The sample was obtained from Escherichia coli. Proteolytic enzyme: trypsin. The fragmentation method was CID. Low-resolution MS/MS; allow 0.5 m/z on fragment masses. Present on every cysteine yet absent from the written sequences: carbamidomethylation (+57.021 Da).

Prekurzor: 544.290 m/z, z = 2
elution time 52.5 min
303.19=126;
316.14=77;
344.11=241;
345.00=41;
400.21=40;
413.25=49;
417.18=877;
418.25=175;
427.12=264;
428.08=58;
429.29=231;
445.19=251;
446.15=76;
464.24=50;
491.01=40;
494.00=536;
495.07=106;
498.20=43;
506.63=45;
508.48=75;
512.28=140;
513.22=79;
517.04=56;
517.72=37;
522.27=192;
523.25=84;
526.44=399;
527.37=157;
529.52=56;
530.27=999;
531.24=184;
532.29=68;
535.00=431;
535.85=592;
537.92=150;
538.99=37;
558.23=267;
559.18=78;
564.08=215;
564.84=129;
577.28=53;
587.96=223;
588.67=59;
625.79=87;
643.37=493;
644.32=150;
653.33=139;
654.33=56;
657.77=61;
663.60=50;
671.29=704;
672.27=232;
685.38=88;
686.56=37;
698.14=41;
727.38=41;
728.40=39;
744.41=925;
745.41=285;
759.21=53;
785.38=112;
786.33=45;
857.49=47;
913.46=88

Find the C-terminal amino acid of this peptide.
Arginine (R).

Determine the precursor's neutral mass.
1086.565 Da, which is the difference m/z − 1.00728 multiplied by 2.

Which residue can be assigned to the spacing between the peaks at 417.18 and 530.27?
For a gap of 113.09, the match is leucine or isoleucine (L/I), with residue mass 113.08.

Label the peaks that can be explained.
303.19 is y2 +QR | 417.18 is y3 +N | 530.27 is y4 +L | 643.37 is y5 +L | 744.41 is y6 +T | 857.49 is y7 +I | 429.29 is y7 2+ | 344.11 is b3 +DDI | 445.19 is b4 +T | 558.23 is b5 +L | 671.29 is b6 +L | 785.38 is b7 +N | 913.46 is b8 +Q | 400.21 is y3-NH3 | 512.28 is y4-H2O | 727.38 is y6-NH3 | 427.12 is b4-H2O | 653.33 is b6-H2O | 316.14 is a3 | 535.00 is precursor-H2O 2+ | 418.25 is y3 M+1 | 428.08 is b4-H2O M+1 | 446.15 is b4 M+1 | 531.24 is y4 M+1 | 559.18 is b5 M+1 | 644.32 is y5 M+1 | 654.33 is b6-H2O M+1 | 672.27 is b6 M+1 | 745.41 is y6 M+1 | 786.33 is b7 M+1

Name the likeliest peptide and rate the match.
DDITLLNQR
Reliability: 0.99
Other possibilities: none

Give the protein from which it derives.
Putative aminohydrolase SsnA (ssnA, Q46812), residues 271 to 279.

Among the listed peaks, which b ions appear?
b3, b4, b5, b6, b7 and b8.